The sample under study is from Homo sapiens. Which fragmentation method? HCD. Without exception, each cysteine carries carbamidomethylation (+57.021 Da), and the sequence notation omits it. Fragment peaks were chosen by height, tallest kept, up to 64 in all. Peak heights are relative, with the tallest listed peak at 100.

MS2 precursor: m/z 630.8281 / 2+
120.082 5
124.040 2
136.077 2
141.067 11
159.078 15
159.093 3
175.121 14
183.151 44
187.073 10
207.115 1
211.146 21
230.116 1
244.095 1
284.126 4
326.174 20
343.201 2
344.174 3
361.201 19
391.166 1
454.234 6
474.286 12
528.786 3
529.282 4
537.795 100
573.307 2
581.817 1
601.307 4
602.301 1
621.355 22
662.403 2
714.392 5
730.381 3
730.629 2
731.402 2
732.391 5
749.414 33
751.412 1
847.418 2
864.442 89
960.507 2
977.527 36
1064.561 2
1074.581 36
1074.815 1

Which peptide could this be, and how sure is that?
* GEPLDQFLWR (very strong, 99%)

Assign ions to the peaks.
175.121 is y1, 361.201 is y2, 474.286 is y3, 621.355 is y4, 749.414 is y5, 864.442 is y6, 977.527 is y7, 1074.581 is y8, 537.795 is y8(2+), 187.073 is b2, 284.126 is b3, 344.174 is y2-NH3, 732.391 is y5-NH3, 847.418 is y6-NH3, 960.507 is y7-NH3, 528.786 is y8-H2O(2+), 529.282 is y8-NH3(2+), 159.078 is a2, 183.151 is internal PL-CO, 211.146 is internal PL, 244.095 is internal DQ, 326.174 is internal PLD, 391.166 is internal DQF, 454.234 is internal PLDQ, 601.307 is internal PLDQF, 714.392 is internal PLDQFL, 120.082 is immonium F, 159.093 is immonium W

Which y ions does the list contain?
y1, y2, y3, y4, y5, y6, y7 and y8.

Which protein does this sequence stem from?
Activity-regulated cytoskeleton-associated protein (ARC, Q7LC44), residues 295 to 304.

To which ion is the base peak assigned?
m/z 537.795 represents y8(2+), namely the last 8 residues (PLDQFLWR), charge 2+.